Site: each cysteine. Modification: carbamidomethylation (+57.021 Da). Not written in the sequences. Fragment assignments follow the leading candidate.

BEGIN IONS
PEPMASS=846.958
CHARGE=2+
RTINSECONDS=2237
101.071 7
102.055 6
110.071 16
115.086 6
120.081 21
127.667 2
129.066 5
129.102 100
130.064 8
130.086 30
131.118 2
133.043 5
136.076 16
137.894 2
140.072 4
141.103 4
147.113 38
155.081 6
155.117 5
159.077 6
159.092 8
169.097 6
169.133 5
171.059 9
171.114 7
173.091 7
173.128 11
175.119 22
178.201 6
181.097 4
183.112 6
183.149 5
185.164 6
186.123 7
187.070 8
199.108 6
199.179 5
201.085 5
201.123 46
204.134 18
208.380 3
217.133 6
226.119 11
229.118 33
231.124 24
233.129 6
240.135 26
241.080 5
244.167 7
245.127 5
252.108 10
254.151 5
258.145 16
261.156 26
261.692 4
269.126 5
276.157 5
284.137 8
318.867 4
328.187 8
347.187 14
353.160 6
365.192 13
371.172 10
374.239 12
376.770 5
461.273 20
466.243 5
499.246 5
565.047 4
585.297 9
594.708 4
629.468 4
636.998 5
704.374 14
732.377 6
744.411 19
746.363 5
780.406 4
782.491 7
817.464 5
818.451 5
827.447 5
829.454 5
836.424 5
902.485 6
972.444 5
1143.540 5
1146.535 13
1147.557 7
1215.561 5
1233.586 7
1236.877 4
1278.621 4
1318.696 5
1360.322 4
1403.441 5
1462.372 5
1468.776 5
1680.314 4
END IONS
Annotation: 102.055 is immonium E | 110.071 is immonium H | 129.102 is y1-18 | 130.086 is y1-17 | 147.113 is y1 | 159.092 is immonium W | 186.123 is y2-18 | 201.123 is a2 | 204.134 is y2 | 229.118 is b2 | 240.135 is internal SLG-18 | 258.145 is internal SLG | 261.156 is y3 | 328.187 is b3 | 353.160 is internal PWS-18 | 365.192 is internal HNL | 371.172 is internal PWS | 374.239 is y4 | 461.273 is y5 | 704.374 is b6-18 | 744.411 is y7 | 836.424 is b7
Peptide: DLVEKHNLPWSLGGK, probability 99%
Chemical formula: C77H121N21O22; Calculated mass: 1691.8995 Da; Stretches of unproven order: D1-L2, E4-N7, P9-W10

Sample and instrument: The sample: run type: standard. Tandem mass spectra were obtained by HCD. The peptides are synthetic standards.